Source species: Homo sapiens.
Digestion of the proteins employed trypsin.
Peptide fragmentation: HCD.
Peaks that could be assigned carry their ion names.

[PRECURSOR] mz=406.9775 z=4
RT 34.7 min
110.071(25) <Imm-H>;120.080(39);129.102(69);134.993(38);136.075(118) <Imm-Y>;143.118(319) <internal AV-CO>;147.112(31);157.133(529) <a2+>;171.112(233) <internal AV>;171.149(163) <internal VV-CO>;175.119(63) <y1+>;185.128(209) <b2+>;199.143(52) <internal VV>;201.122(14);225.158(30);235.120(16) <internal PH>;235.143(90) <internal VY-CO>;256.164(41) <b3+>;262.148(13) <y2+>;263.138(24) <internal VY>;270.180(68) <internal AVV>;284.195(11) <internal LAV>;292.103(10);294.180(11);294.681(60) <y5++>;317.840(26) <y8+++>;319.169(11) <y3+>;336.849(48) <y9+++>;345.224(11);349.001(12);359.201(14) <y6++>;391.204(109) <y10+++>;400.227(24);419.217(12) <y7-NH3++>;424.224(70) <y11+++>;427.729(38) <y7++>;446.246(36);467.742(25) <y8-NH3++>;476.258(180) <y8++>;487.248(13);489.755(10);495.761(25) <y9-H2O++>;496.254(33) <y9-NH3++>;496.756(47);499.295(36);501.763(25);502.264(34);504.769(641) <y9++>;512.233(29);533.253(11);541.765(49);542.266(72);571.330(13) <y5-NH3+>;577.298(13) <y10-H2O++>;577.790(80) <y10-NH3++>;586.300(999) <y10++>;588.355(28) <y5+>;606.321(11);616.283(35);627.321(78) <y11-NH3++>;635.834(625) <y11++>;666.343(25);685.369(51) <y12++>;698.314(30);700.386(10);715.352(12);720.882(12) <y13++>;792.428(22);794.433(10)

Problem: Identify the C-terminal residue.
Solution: It is arginine (R).

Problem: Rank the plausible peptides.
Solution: ALAVVYGPHEIRGSR [0.99]

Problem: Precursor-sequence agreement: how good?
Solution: The calculated m/z equals 406.9784; accordingly, the error equals -2.2 ppm.

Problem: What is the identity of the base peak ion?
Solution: The m/z 586.300 peak is y10++, meaning the last 10 residues (YGPHEIRGSR), charge 2+.

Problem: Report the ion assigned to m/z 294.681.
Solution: The peak at m/z 294.681 is assigned to y5++, which represents the last 5 residues (IRGSR), charge 2+.

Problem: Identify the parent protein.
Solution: Exosome complex component RRP41 (EXOSC4, Q9NPD3), residues 48 to 62.